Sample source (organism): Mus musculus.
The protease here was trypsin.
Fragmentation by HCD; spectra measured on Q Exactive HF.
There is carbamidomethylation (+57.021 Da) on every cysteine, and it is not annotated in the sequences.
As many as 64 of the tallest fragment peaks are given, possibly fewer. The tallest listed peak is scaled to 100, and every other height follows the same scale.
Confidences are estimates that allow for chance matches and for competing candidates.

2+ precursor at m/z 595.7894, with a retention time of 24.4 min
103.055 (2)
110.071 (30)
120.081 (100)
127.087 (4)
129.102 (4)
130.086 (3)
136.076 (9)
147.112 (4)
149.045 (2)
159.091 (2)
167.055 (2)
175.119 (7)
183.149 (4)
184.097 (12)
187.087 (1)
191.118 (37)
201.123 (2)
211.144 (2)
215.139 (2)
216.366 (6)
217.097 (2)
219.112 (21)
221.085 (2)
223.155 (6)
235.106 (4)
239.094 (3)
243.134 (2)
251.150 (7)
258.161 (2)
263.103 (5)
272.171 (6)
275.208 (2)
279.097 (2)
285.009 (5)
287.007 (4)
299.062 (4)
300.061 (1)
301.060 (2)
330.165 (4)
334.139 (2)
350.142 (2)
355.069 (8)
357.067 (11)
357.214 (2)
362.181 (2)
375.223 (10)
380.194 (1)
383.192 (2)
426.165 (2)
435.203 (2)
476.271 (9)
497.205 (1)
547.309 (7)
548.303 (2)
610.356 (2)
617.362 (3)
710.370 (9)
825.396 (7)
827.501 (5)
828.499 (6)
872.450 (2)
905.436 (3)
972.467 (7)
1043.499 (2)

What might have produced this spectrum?
FAFDYATK[Succinyl]K
How sure: 99%
Next best: none

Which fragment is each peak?
147.112: y1
375.223: y2
476.271: y3
547.309: y4
710.370: y5
825.396: y6
972.467: y7
1043.499: y8
219.112: b2
129.102: y1-H2O
130.086: y1-NH3
357.214: y2-H2O
191.118: a2
235.106: int(YA)
263.103: int(FD)
279.097: int(DY)
330.165: int(TK[Succinyl])
334.139: int(AFD)
426.165: int(FDY)
497.205: int(AFDY)
120.081: imm. F
136.076: imm. Y